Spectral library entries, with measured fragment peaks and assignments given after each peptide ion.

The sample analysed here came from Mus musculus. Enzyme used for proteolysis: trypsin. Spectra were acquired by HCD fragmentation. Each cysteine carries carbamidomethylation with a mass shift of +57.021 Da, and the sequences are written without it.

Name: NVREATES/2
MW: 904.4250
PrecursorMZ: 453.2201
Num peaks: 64
102.055 69 imm. E
106.050 100 y1
110.072 11
112.087 5 imm. R-NH3
127.087 8
129.102 23
130.050 14
130.087 16
141.102 9
147.113 15
155.082 4
157.109 4
169.097 10
171.077 5
186.124 59 a2
199.072 28
203.103 11 int TE-CO
213.087 5 int TE-H2O
214.119 12 b2
217.082 70 y2-H2O
231.098 13 int TE
235.093 4 y2
241.129 4 b4-H2O^2
269.125 5
277.674 4
297.653 4
310.145 7
353.194 8 b3-NH3
370.220 19 b3
423.199 4
440.226 16
465.209 5
471.268 13 a4
482.236 12 b4-NH3
499.263 25 b4
525.278 4
539.294 7
542.305 29 a5
549.279 8
553.273 9 b5-NH3
557.304 4
558.307 5
559.282 5
569.268 4
570.300 43 b5
587.279 8
599.326 8
610.293 5
625.343 5
626.326 8
627.319 28
636.310 13
643.353 44 a6
653.337 86 b6-H2O
671.347 49 b6
674.311 6 y6-H2O
675.295 4 y6-NH3
692.321 28 y6
728.369 6
731.388 4
755.368 8
772.395 53 a7
783.364 7 b7-NH3
800.390 34 b7
Assignment confidence: high, 99%

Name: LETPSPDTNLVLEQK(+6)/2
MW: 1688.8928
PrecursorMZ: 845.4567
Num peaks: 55
129.102 4
135.123 8 y1-H2O
153.134 17 y1
157.098 23 int PS-CO
167.082 5 int PS-H2O
169.728 3
171.114 4 int TP-CO
171.206 4
181.098 6 int TP-H2O
185.093 30 int PS
190.739 3
197.129 4
199.108 20 int TP
213.087 24 int PD
215.140 74 a2
231.098 7 int ET
243.135 100 b2
246.155 8
263.182 18 y2-H2O
264.139 5
264.164 34 y2-NH3
268.130 7 int TPS-H2O
281.191 16 y2
282.109 4
286.139 8 int TPS
298.176 5
314.134 9 int PDT
341.369 4
344.183 19 b3
364.551 4
392.224 29 y3-H2O
410.234 10 y3
428.178 7 int PDTN
480.208 6
489.013 5
523.321 42 y4
541.261 11 int PDTNL
572.819 10 y10-H2O^2
581.825 29 y10^2
617.829 5
622.386 24 y5
640.332 9 int PDTNLV
716.624 6
735.471 8 y6
753.419 7
753.646 6
849.506 7 y7
950.566 21 y8
1025.215 6
1065.596 24 y9
1162.640 65 y10
1163.627 33
1249.679 25 y11
1346.735 25 y12
1539.036 7
Assignment confidence: high, 99%

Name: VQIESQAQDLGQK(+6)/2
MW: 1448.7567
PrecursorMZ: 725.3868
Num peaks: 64
101.071 9 imm. Q
102.056 2 imm. E
110.072 2
117.103 37
117.106 2
129.066 5
129.102 2
130.086 3
135.069 2
135.122 10 y1-H2O
136.076 6
136.106 4 y1-NH3
147.113 6
152.071 2
153.133 8 y1
183.113 2
194.081 12
196.841 2
197.129 9
200.103 2 int QA
200.140 7 a2
201.124 5 int DL-CO
211.108 34 b2-NH3
214.155 6 int QI-CO
215.139 6 int IE-CO
216.098 6 int SQ
225.123 4 int IE-H2O
228.123 2
228.134 100 b2
229.118 2 int DL
242.150 2 int QI
243.134 10 int IE
263.181 2 y2-H2O
264.166 2 y2-NH3
287.135 2 int SQA
298.176 2
309.119 2
315.129 5 int AQD
327.130 8 int ESQ-H2O
338.213 17 y3
341.218 11 b3
345.141 2 int ESQ
357.177 3 int QDL
398.168 3
416.178 4 int ESQA
428.213 2 int AQDL
440.214 2
441.197 2
450.295 3
451.297 23 y4
566.326 12 y5
666.844 2 y12-H2O^2
676.372 2 y6-H2O
677.357 5 y6-NH3
694.383 10 y6
765.420 19 y7
787.385 2
876.448 4 y8-NH3
893.479 2 y8
962.492 2 y9-H2O
980.513 17 y9
1091.539 2 y10-H2O
1109.551 11 y10
1222.642 14 y11
Assignment confidence: high, 99%